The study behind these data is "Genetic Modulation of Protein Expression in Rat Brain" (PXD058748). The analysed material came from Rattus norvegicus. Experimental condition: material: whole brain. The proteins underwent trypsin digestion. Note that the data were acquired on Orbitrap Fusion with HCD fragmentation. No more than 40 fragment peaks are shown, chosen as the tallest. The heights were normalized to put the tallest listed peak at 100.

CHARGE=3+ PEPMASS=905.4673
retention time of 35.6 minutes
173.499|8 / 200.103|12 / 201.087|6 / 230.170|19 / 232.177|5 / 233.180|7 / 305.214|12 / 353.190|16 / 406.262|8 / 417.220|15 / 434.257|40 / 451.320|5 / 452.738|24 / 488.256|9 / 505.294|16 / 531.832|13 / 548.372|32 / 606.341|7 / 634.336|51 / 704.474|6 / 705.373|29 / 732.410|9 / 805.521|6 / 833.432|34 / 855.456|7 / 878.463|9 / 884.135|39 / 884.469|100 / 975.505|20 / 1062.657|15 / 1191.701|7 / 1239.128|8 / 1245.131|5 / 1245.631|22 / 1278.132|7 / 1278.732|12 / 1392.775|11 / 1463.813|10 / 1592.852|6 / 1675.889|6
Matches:
- (tmtpro)-EAEAQAAM(ox)EANSEGSLTRPK(tmtpro): 99%
PTMs: a TMTpro tag on the N-terminus, oxidation on M8 and a TMTpro tag on K20
Molecular formula: C100[13C]14H190N28[15N]4O41S
Monoisotopic mass: 2713.3838 Da
Precursor mass error: -1.4 ppm
Share of listed intensity explained: 76%
Cleavages seen: 16 of 19
From protein: Complexin-1 (Cplx1, P63041)
Stretches of unproven order: G14-L16
Peaks accounted for: 200.10 -> internal AQ; 201.09 -> internal AE; 305.21 -> intact tag; 406.26 -> a1; 434.26 -> b1; 451.32 -> y1; 505.29 -> b2; 531.83 -> y7²⁺; 548.37 -> y2; 606.34 -> a3; 634.34 -> b3; 704.47 -> y3; 705.37 -> b4; 732.41 -> y11²⁺; 805.52 -> y4; 833.43 -> b5; 884.14 -> precursor-CH4SO³⁺; 884.47 -> precursor-CH4SO³⁺ 13C; 975.51 -> b7; 1062.66 -> y7; 1191.70 -> y8; 1278.73 -> y9; 1392.78 -> y10; 1463.81 -> y11; 1592.85 -> y12; 1675.89 -> y13-CH4SO